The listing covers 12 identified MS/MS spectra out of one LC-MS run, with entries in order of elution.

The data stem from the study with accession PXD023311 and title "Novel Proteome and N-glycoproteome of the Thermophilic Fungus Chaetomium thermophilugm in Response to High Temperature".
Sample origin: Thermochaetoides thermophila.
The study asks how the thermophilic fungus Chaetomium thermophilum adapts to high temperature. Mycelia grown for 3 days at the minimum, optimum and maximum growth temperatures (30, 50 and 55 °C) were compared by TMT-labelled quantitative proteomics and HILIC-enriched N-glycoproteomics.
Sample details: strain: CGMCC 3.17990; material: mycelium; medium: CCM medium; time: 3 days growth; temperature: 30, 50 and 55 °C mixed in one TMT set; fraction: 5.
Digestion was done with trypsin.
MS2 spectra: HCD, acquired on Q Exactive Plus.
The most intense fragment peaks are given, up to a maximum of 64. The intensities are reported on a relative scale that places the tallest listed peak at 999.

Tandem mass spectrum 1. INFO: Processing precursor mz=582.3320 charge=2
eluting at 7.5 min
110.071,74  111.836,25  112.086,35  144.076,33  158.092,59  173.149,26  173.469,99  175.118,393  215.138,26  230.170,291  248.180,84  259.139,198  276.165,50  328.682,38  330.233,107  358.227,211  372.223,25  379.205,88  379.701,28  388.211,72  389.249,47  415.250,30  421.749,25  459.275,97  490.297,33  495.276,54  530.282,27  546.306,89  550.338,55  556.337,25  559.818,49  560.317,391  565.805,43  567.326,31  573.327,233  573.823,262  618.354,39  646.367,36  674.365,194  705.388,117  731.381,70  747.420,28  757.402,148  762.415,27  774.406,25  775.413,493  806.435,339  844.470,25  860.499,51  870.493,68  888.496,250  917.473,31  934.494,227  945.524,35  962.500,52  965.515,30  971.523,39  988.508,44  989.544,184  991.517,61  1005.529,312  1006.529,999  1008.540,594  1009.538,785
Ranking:
1. (+229.16)-QTSQTITR (confidence 99%)
Annotated peaks:
mz,ion
775.413,b5
175.118,y1
806.435,y7
230.170,tag ion
573.823,precursor-NH3++
888.496,b6
573.327,precursor-H2O++
358.227,b1
259.139,y2-NH3
674.365,b4
989.544,b7
757.402,b5-H2O
705.388,y6
330.233,a1
459.275,b2
546.306,b3
870.493,b6-H2O
158.092,y1-NH3
860.499,a6
276.165,y2
389.249,y3
618.354,y5
646.367,a4
112.086,imm. R-NH3
490.297,y4
747.420,a5
215.138,int TI
372.223,y3-NH3

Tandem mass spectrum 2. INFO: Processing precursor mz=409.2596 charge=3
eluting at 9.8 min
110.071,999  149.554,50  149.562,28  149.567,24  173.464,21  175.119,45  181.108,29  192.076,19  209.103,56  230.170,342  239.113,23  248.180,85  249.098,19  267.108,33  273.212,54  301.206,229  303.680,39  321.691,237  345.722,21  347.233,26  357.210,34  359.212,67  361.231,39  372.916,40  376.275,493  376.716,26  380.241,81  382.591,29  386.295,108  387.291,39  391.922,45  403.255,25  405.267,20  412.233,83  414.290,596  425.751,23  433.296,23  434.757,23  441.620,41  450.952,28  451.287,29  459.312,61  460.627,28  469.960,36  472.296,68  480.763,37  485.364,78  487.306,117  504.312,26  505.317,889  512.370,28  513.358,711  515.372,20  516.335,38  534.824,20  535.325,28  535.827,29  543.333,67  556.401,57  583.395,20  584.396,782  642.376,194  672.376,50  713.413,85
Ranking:
1. (+229.16)-AIVAHEK(+229.16) (confidence 99%)
Annotated peaks:
mz,ion
110.071,imm. H
505.317,y2
584.396,b4
513.358,b3
414.290,b2
376.275,y1
230.170,tag ion
321.691,y3++
301.206,b1
642.376,y3
487.306,y2-H2O
386.295,a2
713.413,y4
485.364,a3
556.401,a4
209.103,int AH
273.212,a1
361.231,b5++
357.210,y4++
267.108,int HE
181.108,int AH-CO
403.255,precursor-H2O+++
239.113,int HE-CO
425.751,b6++
249.098,int HE-H2O

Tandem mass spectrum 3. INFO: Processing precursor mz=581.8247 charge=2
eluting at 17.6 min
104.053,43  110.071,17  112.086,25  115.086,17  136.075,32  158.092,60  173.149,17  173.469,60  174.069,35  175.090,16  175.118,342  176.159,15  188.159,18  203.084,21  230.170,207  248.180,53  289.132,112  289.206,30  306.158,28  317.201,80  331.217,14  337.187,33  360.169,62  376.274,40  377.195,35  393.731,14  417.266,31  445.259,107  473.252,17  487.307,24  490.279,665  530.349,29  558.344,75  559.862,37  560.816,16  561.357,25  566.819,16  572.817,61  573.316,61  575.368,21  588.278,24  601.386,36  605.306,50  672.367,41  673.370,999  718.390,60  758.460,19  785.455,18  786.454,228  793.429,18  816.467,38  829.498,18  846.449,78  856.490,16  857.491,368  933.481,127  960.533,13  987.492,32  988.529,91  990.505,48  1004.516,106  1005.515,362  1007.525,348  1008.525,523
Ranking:
1. (+229.16)-SQIDIAMR (confidence 99%)
Annotated peaks:
mz,ion
673.370,b4
490.279,y4
857.491,b6
175.118,y1
786.454,b5
230.170,tag ion
289.132,y2-NH3
445.259,b2
988.529,b7
317.201,b1
846.449,y7
558.344,b3
360.169,y3-NH3
573.316,precursor-NH3++
572.817,precursor-H2O++
158.092,y1-NH3
718.390,y6
605.306,y5
104.053,imm. M
377.195,y3
417.266,a2
289.206,a1
530.349,a3
306.158,y2
112.086,imm. R-NH3
588.278,y5-NH3
203.084,int AM
758.460,a5
829.498,a6
473.252,y4-NH3
175.090,int AM-CO
960.533,a7

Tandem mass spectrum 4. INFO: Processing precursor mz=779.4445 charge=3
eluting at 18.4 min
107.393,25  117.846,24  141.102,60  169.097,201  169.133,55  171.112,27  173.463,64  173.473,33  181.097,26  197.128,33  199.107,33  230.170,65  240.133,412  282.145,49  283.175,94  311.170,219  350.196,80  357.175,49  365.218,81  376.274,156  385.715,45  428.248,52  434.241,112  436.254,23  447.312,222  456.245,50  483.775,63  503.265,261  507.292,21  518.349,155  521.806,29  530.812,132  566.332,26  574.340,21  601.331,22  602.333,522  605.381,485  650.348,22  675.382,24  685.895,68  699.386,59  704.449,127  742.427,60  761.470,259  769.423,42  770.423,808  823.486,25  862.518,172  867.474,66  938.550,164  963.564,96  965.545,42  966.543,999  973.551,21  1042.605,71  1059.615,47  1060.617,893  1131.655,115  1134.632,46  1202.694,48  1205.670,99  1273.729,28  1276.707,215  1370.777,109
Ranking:
1. (+229.16)-ASDVPAPVPAAAPTTGVSAAK(+229.16) (confidence 99%)
Annotated peaks:
mz,ion
966.543,b8
1060.617,y9
770.423,b6
602.333,b4
605.381,y4
240.133,int PAA
503.265,b3
761.470,y6
447.312,y2
311.170,int PAAA
1276.707,b12
169.097,int PA
862.518,y7
938.550,a8
376.274,y1
518.349,y3
530.812,y9++
704.449,y5
1131.655,y10
1370.777,y13
1205.670,b11
963.564,y8
365.218,int VPAP
1042.605,y9-H2O
685.895,y13++
867.474,b7
230.170,tag ion
141.102,int PA-CO
742.427,a6
699.386,b5
169.133,int VP-CO
456.245,int PTTGV
357.175,int PTTG
1202.694,y11
1134.632,b10
199.107,int PT
197.128,int VP
521.806,y9-H2O++
1273.729,y12
171.112,int PT-CO
181.097,int PT-H2O
566.332,y10++
436.254,int PVPAA
507.292,int PVPAAA
574.340,a4

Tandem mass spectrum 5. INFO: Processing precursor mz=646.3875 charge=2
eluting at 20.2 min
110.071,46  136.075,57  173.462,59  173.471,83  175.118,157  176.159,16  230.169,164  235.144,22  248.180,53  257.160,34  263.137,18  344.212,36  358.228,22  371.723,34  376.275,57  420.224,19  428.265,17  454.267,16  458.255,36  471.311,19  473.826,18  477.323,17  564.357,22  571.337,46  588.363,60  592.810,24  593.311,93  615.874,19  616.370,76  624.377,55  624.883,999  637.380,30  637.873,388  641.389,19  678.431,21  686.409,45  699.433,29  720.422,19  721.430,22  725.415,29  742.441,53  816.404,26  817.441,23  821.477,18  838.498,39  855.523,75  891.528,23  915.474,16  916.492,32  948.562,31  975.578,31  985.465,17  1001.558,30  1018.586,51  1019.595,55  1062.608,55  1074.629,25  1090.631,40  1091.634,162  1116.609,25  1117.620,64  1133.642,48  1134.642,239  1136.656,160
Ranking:
1. (+229.16)-GALTNMVK(+229.16) (confidence 90%)
Annotated peaks:
mz,ion
637.873,precursor-NH3++
230.169,tag ion
376.275,y1
817.441,b6
358.228,b2
720.422,y4
471.311,b3
821.477,y5

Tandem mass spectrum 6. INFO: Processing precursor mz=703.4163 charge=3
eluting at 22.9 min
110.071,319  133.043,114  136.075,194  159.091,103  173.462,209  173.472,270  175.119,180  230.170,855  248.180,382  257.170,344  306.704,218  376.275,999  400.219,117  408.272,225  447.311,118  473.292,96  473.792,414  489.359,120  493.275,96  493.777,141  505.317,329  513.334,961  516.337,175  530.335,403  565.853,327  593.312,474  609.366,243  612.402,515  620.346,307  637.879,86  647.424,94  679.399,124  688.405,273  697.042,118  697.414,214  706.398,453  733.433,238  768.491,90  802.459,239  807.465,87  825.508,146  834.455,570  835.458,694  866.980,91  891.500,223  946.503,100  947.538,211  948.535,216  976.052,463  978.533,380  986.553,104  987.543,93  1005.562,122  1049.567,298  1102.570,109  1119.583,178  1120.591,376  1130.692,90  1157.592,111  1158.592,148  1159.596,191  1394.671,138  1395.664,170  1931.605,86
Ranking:
1. (+229.16)-VK(+229.16)EMIASGTLDEK(+229.16) (confidence 90%)
Annotated peaks:
mz,ion
376.275,y1
230.170,tag ion
473.792,b4++
530.335,b5++
978.533,y7
505.317,y2
565.853,b6++
620.346,y3
1049.567,y8
688.405,b9++
609.366,b7++
802.459,b11++
733.433,y4
408.272,b3++
891.500,y6
697.414,precursor-H2O+++
679.399,b9-H2O++
866.980,b12++
1130.692,b6
637.879,b8++

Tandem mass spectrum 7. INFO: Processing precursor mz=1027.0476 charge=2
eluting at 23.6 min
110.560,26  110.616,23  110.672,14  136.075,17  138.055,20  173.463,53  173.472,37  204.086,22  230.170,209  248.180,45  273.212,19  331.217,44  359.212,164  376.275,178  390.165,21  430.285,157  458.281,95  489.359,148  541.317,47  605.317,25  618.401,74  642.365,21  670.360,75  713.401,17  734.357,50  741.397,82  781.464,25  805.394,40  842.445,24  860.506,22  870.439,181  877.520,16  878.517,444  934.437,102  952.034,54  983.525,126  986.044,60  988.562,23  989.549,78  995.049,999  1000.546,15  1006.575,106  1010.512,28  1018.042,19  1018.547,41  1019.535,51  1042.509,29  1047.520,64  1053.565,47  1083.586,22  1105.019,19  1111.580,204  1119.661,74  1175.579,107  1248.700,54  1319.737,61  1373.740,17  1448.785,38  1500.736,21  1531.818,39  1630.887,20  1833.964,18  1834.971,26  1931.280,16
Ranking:
1. (+229.16)-EVM(+15.99)EAEIQPYELK(+229.16) (confidence 99%)
Annotated peaks:
mz,ion
995.049,precursor-CH4SO++
878.517,y5
230.170,tag ion
1111.580,b8-CH4SO
870.439,b6-CH4SO
376.275,y1
359.212,b1
430.285,a2
489.359,y2
983.525,b7-CH4SO
1175.579,b8
1006.575,y6
934.437,b6
458.281,b2
741.397,b5-CH4SO
989.549,y6-NH3
670.360,b4-CH4SO
618.401,y3
1119.661,y7
1047.520,b7
1319.737,y9
1248.700,y8
734.357,b4
541.317,b3-CH4SO
331.217,a1
1018.547,precursor-H2O++ 13C
805.394,b5
1531.818,y11-CH4SO
1448.785,y10
781.464,y4
605.317,b3
988.562,y6-H2O
860.506,y5-H2O
390.165,int PYE
1500.736,b11-CH4SO
1630.887,y12-CH4SO
1018.042,precursor-H2O++
136.075,imm. Y

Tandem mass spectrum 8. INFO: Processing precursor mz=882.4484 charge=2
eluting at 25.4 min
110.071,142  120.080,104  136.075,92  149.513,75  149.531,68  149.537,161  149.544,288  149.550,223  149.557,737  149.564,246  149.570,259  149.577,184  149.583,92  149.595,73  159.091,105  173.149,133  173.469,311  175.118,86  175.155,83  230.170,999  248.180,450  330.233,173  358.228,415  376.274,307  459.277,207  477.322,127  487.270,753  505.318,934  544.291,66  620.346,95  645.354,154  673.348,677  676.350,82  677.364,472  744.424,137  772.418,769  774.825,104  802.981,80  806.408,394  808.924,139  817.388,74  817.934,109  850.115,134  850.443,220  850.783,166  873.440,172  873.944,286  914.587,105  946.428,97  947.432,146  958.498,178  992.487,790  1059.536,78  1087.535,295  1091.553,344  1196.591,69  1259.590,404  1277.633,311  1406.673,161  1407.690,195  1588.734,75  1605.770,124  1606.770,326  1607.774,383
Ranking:
1. (+229.16)-QEWVWEGDK(+229.16)E (confidence 99%)
Annotated peaks:
mz,ion
230.170,tag ion
505.318,y2
992.487,y6
772.418,b4
487.270,b2
673.348,b3
677.364,y4
358.228,b1
1259.590,b8
806.408,y5
1091.553,y7
1277.633,y8
1087.535,b6
873.944,precursor-NH3++
459.277,a2
958.498,b5
330.233,a1
873.440,precursor-H2O++
1406.673,y9
645.354,a3
808.924,b9++
744.424,a4
159.091,imm. W
620.346,y3

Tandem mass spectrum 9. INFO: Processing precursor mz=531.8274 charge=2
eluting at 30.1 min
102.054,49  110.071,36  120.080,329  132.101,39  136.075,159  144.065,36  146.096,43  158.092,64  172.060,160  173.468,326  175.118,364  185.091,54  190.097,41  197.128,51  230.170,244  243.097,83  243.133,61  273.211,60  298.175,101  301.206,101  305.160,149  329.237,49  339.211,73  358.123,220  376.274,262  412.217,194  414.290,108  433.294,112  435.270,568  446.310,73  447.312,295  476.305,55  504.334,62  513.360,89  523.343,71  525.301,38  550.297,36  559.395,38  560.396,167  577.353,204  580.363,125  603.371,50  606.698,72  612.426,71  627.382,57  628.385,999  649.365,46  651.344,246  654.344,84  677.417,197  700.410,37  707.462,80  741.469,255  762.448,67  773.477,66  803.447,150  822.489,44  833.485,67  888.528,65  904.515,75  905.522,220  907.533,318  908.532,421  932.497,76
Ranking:
1. (+229.16)-ALVDIFR (confidence 99%)
Annotated peaks:
mz,ion
628.385,b4
435.270,y3
175.118,y1
120.080,imm. F
741.469,b5
230.170,tag ion
305.160,y2-NH3
414.290,b2
301.206,b1
513.360,b3
762.448,y6
888.528,b6
158.092,y1-NH3
273.211,a1
649.365,y5
550.297,y4

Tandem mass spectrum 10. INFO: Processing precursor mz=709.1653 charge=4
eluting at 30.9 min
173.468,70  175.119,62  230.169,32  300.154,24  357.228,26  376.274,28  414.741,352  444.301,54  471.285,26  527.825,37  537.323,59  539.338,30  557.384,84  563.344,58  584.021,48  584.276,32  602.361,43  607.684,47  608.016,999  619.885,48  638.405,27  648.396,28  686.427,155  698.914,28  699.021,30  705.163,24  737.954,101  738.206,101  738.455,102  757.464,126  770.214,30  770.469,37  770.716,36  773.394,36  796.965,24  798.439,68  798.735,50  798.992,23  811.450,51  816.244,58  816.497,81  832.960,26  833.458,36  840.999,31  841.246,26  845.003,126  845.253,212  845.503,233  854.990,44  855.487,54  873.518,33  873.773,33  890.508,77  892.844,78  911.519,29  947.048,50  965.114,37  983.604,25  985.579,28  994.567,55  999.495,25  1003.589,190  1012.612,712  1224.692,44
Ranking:
1. (+229.16)-VLRDDILALGASRPDPTVISQVIR (confidence 90%)
Annotated peaks:
mz,ion
608.016,b15+++
1012.612,y9
414.741,b5++
845.503,b14-H2O++ 13C
1003.589,y19++
845.003,b14-H2O++
890.508,y17++
798.439,y15++
175.119,y1
537.323,b13+++
563.344,b8++
855.487,y16++ 13C
811.450,b5-NH3
947.048,y18++
619.885,b9++
1224.692,y11
854.990,y16++
602.361,y5
527.825,b7++
230.169,tag ion
911.519,b15++
648.396,b10++
471.285,b6++
357.228,b4++
796.965,b13-NH3++

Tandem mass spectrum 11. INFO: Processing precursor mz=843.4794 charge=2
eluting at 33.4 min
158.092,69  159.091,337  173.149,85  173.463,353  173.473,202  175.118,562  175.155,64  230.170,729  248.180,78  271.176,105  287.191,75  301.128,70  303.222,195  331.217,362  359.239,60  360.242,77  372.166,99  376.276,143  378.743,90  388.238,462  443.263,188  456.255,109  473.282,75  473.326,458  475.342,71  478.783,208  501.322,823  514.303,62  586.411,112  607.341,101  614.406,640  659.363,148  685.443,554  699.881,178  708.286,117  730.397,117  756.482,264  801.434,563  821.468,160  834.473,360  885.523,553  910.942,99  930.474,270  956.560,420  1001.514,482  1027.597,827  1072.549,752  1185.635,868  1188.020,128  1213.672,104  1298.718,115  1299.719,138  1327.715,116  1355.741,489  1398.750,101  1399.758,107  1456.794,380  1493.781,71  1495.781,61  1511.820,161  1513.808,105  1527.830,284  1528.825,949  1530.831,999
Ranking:
1. (+229.16)-TGILAAEAAWNALR (confidence 99%)
Annotated peaks:
mz,ion
1185.635,y11
1027.597,b9
501.322,b3
1072.549,y10
230.170,tag ion
614.406,b4
801.434,y7
175.118,y1
685.443,b5
885.523,b7
1355.741,y13
1001.514,y9
388.238,b2
473.326,a3
956.560,b8
331.217,b1
834.473,precursor-H2O++
159.091,imm. W
930.474,y8
756.482,b6
303.222,a1
659.363,y5
1299.719,a11
730.397,y6
1327.715,b11
1298.718,y12
586.411,a4
456.255,y4-NH3
1399.758,b12 13C
271.176,y2-NH3
1213.672,b10
1398.750,b12
372.166,int AWN
360.242,a2
473.282,y4
301.128,int WN
158.092,y1-NH3
359.239,y3

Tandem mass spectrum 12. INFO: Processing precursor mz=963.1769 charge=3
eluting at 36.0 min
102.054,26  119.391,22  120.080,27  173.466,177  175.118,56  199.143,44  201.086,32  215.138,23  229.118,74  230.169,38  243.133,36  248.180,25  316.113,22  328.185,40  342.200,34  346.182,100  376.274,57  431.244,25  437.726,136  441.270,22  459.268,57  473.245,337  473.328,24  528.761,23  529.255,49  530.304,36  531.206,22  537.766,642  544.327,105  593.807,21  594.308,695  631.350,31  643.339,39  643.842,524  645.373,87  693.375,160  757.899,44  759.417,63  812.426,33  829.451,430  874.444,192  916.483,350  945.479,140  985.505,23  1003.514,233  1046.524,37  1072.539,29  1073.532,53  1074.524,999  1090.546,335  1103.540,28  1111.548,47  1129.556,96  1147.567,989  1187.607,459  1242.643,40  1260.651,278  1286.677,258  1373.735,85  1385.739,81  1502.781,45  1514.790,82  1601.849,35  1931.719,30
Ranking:
1. (+229.16)-SNITNDAELVVEILGSSSPTTALGNR (confidence 99%)
Annotated peaks:
mz,ion
1074.524,b8
1147.567,y12
1187.607,b9
829.451,y8
916.483,y9
1090.546,y11
1260.651,y13
1286.677,b10
1003.514,y10
874.444,b6
945.479,b7
544.327,b3
346.182,y3
1129.556,y12-H2O
645.373,b4
1373.735,y14
1514.790,b12
1385.739,b11
229.118,int VE
759.417,b5
459.268,y4
175.118,y1
1502.781,y15
199.143,int VV
328.185,int VVE
1242.643,y13-H2O
230.169,tag ion
1046.524,a8
530.304,y5
243.133,int EL
1601.849,y16
342.200,int ELV
812.426,y8-NH3
201.086,int AE
631.350,y6
1072.539,y11-H2O
102.054,imm. E
431.244,b2
215.138,int IT
985.505,y10-H2O
441.270,int ELVV
316.113,int DAE